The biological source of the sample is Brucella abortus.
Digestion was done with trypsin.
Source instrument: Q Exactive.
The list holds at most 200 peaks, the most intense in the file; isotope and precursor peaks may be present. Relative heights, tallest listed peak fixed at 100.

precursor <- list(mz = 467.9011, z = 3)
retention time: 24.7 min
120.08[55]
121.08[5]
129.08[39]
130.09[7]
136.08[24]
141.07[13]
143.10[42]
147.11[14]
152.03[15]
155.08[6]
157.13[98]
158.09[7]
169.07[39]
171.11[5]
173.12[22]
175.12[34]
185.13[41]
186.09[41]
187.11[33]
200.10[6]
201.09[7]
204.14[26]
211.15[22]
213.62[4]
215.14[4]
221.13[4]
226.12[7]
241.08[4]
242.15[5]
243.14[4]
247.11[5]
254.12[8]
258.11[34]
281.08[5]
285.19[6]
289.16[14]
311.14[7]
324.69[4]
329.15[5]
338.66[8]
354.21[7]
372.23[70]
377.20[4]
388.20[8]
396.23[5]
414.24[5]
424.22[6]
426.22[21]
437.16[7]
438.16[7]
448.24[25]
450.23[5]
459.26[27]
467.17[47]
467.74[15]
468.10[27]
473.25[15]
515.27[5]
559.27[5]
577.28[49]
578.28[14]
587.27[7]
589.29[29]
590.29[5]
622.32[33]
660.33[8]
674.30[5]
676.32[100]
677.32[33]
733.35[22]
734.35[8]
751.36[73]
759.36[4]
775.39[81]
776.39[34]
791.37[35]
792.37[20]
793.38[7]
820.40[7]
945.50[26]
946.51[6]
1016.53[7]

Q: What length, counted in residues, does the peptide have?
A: Peptide length = 13 residues.

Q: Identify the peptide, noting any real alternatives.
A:
1. GQEAAGIVSYHNR: 99%

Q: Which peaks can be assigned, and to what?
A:
y_1	175.12
y_2	289.16
y_3	426.22
y_3++	213.62
y_5	676.32
y_5++	338.66
y_6	775.39
y_6++	388.20
y_8	945.50
y_8++	473.25
y_9	1016.53
a_2	158.09
internal-AAG	200.10
internal-AGI	242.15
internal-QEA-H2O	311.14
internal-QEA	329.15
Y immonium	136.08
y_5 iso1	677.32
y_6 iso1	776.39
y_8 iso1	946.51
Likely co-fragmented peptide: ALEYSPAGK, 2+, precursor 468.25. Ions: y_1 147.11, b_2 185.13, y_2 204.14, y_4 372.23, y_5 459.26, y_6 622.32, y_7 751.36